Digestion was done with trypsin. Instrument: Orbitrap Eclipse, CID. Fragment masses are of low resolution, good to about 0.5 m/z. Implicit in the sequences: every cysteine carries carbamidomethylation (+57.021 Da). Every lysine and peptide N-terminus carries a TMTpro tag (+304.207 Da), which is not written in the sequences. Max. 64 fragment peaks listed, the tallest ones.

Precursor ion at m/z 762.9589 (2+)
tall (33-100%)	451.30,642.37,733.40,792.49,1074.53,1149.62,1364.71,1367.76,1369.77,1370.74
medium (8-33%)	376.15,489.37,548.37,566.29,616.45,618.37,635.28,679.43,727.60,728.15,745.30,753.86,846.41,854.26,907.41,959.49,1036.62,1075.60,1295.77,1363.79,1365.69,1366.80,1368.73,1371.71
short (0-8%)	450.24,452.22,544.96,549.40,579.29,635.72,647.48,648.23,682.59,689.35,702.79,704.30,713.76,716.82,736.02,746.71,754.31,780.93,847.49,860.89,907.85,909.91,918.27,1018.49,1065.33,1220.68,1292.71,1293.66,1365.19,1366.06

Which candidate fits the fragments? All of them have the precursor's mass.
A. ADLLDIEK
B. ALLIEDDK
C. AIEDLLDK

C, which is AIEDLLDK.

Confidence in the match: 0.99
Peak annotations:
mz,ion
376.15,b1
451.30,y1
452.22,y1 13C
489.37,b2
548.37,y2-H2O
566.29,y2
618.37,b3
679.43,y3
733.40,b4
753.86,precursor-H2O++
792.49,y4
846.41,b5
847.49,b5 13C
907.41,y5
959.49,b6
1018.49,y6-H2O
1036.62,y6
1074.53,b7
1075.60,b7 13C
1149.62,y7